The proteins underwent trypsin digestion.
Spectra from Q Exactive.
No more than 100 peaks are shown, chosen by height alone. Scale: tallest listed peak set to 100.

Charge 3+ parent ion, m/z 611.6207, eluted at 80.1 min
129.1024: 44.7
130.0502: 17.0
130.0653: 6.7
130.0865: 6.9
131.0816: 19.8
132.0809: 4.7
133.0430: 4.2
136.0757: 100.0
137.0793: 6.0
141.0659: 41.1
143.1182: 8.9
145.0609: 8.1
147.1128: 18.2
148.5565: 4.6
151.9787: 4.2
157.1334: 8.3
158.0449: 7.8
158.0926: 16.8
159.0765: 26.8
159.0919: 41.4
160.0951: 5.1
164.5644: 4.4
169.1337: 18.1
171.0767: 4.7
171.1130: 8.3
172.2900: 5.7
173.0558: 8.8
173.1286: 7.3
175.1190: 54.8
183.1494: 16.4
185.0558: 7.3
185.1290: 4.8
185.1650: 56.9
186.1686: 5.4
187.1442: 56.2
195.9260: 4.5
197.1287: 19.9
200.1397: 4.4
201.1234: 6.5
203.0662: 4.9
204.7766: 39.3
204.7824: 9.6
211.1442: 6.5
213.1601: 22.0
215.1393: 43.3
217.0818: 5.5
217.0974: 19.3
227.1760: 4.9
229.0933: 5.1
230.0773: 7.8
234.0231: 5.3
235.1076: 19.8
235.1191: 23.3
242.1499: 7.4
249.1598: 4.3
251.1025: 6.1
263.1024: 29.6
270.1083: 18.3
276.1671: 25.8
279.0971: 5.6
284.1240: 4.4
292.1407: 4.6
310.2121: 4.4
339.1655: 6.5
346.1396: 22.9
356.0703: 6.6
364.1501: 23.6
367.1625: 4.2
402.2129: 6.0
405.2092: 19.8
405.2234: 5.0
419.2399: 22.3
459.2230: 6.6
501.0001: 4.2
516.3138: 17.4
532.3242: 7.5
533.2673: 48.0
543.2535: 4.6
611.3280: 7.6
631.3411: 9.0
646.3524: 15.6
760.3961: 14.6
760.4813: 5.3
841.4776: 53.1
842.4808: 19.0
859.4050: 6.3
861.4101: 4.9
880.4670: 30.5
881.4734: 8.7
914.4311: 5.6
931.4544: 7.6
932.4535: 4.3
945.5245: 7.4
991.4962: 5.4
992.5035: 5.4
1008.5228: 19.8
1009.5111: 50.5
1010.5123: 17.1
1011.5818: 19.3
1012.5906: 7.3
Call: FDTIFDYGNNLQETR
Confidence in the match: 0.99
Modifications: none | Error: +1.4 ppm | Share of listed intensity explained: 27% | Bond coverage: 9 of 14 | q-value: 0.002 | Order not shown by the fragments: F1-D2, I4-Y7, G8-N9
Identified fragments: y1 at 175.1190, y2 at 276.1671, y3 at 405.2092, y4 at 533.2673, y5 at 646.3524, y6 at 760.3961, y8 at 931.4544, b2 at 263.1024, b3 at 364.1501, y1-NH3 at 158.0926, y8-NH3 at 914.4311, b3-H2O at 346.1396, b4-H2O at 459.2230, a2 at 235.1076, immonium Y at 136.0757, immonium Y iso1 at 137.0793, y8 iso1 at 932.4535
Probable co-eluting peptide: VIESFNIPFR (2+, m/z 611.34): b2 at 213.1601, y3 at 419.2399, y4 at 532.3242, y7 at 880.4670, y8 at 1009.5111